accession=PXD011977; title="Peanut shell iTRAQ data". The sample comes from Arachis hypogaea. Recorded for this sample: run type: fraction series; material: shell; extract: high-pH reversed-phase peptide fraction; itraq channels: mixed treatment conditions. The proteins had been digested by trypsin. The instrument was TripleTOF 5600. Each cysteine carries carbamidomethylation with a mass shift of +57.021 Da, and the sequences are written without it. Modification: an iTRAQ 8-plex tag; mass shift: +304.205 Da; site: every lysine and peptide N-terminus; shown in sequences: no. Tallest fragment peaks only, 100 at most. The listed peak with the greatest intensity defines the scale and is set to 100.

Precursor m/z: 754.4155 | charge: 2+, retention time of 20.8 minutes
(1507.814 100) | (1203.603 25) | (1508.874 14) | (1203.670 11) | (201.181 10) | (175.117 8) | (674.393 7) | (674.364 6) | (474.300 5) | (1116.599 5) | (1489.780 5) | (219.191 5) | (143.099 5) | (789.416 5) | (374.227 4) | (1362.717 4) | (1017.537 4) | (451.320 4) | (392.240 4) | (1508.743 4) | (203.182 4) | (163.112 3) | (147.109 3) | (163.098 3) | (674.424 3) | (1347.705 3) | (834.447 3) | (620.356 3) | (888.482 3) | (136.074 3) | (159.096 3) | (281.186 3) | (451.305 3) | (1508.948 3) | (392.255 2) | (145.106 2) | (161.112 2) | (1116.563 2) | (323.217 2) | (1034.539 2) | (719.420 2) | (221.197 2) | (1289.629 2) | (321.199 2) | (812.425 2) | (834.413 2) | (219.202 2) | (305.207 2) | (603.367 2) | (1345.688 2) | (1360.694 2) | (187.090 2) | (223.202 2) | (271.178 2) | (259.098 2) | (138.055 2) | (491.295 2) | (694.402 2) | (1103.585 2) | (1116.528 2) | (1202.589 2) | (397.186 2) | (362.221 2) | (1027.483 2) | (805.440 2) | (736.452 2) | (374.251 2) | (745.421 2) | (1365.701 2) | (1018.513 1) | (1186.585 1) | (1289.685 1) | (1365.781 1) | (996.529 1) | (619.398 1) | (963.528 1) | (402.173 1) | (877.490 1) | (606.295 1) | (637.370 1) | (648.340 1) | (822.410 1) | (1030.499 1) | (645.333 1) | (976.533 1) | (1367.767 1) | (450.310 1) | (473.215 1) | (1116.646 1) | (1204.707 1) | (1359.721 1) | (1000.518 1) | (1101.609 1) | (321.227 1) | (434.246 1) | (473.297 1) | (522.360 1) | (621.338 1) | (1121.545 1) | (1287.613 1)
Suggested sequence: SVEVDAESVIR
Estimated confidence: strong
Error: -2.1 ppm
Explained intensity: 15%
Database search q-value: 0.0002
Neutral mass: 1506.816 Da
What each peak is:
175.12 y1
271.18 y2-17
392.24 b1
473.30 b2-18
474.30 y4
620.36 b3
674.39 y6
719.42 b4
745.42 parent-18^2
789.42 y7
834.45 b5
888.48 y8
1017.54 y9
1034.54 b7
1116.60 y10
1121.55 b8